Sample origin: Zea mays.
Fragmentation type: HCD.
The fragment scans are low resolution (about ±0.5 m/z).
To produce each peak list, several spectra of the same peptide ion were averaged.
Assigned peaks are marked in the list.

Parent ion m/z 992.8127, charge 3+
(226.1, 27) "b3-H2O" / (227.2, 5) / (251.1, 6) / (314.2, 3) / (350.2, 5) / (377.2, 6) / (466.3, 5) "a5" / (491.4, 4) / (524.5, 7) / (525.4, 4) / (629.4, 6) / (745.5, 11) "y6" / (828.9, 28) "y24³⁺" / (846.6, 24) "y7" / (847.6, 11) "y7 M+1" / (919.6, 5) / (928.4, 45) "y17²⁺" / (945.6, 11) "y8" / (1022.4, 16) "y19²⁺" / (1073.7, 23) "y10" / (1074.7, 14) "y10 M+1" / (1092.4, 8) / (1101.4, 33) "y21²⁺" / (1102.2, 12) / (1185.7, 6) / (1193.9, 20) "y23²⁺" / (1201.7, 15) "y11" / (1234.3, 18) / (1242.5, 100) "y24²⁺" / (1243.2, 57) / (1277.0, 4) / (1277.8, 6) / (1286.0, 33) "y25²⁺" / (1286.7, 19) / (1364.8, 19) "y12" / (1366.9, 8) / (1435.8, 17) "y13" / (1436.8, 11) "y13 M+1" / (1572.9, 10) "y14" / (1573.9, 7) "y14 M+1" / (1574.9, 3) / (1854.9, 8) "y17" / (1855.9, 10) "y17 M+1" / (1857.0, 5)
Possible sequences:
* GSVYSPGQSATSPGQHAYQGAVTSWPLSR (prob. 99%)
Bond coverage: 14 of 28
Order taken from the database: G1-Y4, G7-Q8, S9-A10, T11-S12, P13-Q15, G20-A21, S24-R29